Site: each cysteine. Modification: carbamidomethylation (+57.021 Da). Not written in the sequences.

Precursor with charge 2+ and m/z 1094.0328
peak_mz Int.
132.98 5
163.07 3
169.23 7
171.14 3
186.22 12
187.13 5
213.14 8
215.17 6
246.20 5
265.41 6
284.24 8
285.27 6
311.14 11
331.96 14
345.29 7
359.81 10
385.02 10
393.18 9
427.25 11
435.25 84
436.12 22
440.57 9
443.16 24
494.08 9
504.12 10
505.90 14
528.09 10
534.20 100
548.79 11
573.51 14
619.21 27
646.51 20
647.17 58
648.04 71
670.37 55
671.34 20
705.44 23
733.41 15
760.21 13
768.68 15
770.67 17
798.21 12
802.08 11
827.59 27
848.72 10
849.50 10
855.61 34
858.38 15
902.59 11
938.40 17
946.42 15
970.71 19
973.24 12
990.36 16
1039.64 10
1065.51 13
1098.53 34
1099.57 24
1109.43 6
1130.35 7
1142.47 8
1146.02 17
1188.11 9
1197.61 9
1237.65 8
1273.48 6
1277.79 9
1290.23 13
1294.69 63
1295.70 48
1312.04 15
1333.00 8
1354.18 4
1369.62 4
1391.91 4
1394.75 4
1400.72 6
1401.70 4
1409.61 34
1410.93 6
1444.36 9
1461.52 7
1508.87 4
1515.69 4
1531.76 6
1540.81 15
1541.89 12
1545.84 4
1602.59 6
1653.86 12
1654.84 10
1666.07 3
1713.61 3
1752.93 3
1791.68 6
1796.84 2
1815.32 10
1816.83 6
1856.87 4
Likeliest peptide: [Gln->pyro-Glu]-QYCVIMDPVGADGKPQLGQK
Posterior probability: 0.99
Next best: none found
PTMs: cyclisation to pyroglutamate on the N-terminus
Formula: C95H151N25O30S2
Bonds covered: 13 of 19
From protein: Major vault protein (mvp, Q6P3L0)
Protein positions: 284-303
Organism: Danio rerio
Precursor neutral mass: 2186.051 Da
Assignments: 534.20 [b4]; 435.25 [b3]; 648.04 [y13++]; 1294.69 [y13]; 647.17 [b5]; 670.37 [y6]; 1295.70 [y13 isotope]; 1409.61 [y14]; 1098.53 [y11]; 855.61 [y8]; 619.21 [a5]; 827.59 [y16++]; 1099.57 [y11 isotope]; 705.44 [y14++]; 436.12 [b3 isotope]; 671.34 [y6 isotope]; 970.71 [y9]; 990.36 [b8]; 1540.81 [y15]; 331.96 [y3]; 573.51 [y5]; 760.21 [b6-H2O]; 798.21 [y7]; 1653.86 [y16]; 1541.89 [y15 isotope]; 973.24 [b8-NH3]; 427.25 [y4-H2O]; 1654.84 [y16 isotope]; 1197.61 [y12]; 1752.93 [y17]

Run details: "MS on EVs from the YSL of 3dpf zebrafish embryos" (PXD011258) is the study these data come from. Origin (species): Danio rerio. Sample conditions: material: extracellular vesicles. Protease for the digest: trypsin. Acquisition: HCD on LTQ Orbitrap. Low-resolution MS/MS; allow 0.5 m/z on fragment masses.